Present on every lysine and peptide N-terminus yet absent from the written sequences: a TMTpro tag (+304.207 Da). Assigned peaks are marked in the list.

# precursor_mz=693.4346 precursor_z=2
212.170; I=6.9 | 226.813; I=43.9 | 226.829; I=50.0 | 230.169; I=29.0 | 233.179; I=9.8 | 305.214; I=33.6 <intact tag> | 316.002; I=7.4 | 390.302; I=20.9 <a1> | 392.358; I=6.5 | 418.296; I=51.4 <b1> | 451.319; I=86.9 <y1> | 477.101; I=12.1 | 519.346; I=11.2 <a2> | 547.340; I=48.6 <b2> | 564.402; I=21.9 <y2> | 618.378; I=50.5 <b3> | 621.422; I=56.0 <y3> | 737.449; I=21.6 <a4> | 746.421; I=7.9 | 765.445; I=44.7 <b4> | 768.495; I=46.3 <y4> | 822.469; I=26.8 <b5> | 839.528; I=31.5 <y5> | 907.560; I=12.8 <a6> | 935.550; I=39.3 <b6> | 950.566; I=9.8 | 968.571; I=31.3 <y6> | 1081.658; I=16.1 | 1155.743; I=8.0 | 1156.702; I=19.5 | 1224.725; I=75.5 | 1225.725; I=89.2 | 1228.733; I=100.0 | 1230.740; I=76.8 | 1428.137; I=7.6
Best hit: LQ(deam)AFGLK (prob. 99%)
Chemical formula: C53[13C]14H110N10[15N]4O16; Calculated monoisotopic mass: 1384.8575 Da; Intensity explained: 52%; Bonds covered: 6 of 6; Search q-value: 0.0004; Species: Bdellovibrio bacteriovorus; Neutral mass: 1384.855 Da

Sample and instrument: Protein cleavage by trypsin. Note that the instrument was Orbitrap Fusion Lumos.